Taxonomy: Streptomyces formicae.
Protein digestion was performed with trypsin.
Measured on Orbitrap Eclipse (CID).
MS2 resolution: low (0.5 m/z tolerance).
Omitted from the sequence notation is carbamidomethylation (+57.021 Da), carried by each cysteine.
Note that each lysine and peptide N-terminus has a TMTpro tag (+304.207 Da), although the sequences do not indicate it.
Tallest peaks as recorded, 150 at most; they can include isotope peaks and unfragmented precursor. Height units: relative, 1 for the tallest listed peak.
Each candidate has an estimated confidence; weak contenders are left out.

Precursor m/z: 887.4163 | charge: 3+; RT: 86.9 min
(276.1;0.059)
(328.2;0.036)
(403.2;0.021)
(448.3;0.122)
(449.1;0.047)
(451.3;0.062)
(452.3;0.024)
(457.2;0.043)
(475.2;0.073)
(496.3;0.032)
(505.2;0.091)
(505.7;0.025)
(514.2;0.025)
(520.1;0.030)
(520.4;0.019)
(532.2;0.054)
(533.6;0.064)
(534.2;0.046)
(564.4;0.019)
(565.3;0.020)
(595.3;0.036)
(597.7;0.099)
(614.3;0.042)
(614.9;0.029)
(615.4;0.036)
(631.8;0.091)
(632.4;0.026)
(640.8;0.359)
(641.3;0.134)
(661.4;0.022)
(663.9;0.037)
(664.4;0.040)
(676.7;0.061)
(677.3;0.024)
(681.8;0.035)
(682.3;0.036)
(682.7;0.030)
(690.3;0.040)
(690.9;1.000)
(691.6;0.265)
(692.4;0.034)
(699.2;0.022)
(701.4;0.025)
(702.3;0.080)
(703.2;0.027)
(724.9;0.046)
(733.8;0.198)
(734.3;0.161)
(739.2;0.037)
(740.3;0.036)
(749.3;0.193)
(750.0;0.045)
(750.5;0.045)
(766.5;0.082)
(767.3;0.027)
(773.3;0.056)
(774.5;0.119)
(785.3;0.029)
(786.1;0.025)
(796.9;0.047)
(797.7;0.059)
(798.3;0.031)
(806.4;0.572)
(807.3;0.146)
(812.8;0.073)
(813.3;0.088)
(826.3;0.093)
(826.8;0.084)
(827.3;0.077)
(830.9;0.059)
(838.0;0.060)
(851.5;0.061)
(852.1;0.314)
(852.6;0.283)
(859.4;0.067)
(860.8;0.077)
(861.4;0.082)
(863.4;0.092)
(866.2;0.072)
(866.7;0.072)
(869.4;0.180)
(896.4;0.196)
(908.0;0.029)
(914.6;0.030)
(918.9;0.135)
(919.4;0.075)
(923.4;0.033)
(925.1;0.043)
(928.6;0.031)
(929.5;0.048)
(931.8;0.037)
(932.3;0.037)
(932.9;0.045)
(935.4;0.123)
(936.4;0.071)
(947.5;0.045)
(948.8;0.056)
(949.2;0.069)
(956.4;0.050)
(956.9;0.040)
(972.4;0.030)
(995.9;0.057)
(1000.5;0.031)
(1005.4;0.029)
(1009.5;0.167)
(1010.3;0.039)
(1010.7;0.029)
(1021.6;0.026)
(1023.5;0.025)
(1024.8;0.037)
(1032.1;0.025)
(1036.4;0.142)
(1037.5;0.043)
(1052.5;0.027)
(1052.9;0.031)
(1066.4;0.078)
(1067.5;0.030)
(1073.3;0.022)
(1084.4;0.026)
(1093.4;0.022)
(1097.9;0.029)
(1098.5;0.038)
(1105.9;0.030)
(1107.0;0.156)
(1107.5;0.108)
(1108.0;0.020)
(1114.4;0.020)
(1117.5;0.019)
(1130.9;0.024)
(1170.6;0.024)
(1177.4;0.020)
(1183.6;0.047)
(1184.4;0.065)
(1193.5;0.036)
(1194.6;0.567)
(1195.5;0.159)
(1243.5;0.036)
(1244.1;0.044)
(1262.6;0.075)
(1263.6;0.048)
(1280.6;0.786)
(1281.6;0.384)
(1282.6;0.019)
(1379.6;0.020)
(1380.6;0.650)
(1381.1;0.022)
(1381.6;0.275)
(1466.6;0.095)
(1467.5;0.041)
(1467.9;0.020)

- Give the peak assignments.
  276.1 y2 +TR, 448.3 y4 +GD, 595.3 y5 +F, 749.3 y7 +PG, 806.4 y8 +G, 935.4 y9 +E, 1036.4 y10 +T, 1183.6 y11 +F, 1280.6 y12 +P, 640.8 y12^2, 1466.6 y13 +W, 733.8 y13^2, 826.3 y15^2 +GQ, 896.4 b5, 1009.5 b6 +L, 505.2 b6^2, 1066.4 b7 +G, 1194.6 b8 +Q, 1380.6 b9 +W, 690.9 b9^2, 813.3 b11^2 +PF, 863.4 b12^2 +T, 1107.0 b17^2, 631.8 y12-H2O^2, 918.9 b13-H2O^2, 449.1 y4 isotope, 807.3 y8 isotope, 936.4 y9 isotope, 1037.5 y10 isotope, 1067.5 b7 isotope, 1195.5 b8 isotope, 1281.6 y12 isotope, 1467.5 y13 isotope

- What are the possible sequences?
  1. TNSCELGQWPFTEGPGFGDTR, 99%

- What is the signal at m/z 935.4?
  For m/z 935.4, the assignment is y9: the last 9 residues (EGPGFGDTR), charge 1+.

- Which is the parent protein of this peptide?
  Asp-tRNAAsn/Glu-tRNAGln amidotransferase A subunit-related amidase (KY5_7472c, A0A291QKZ0), residues 124 to 144.

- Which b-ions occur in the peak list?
  b5, b6, b7, b8, b9, b11, b12 and b17.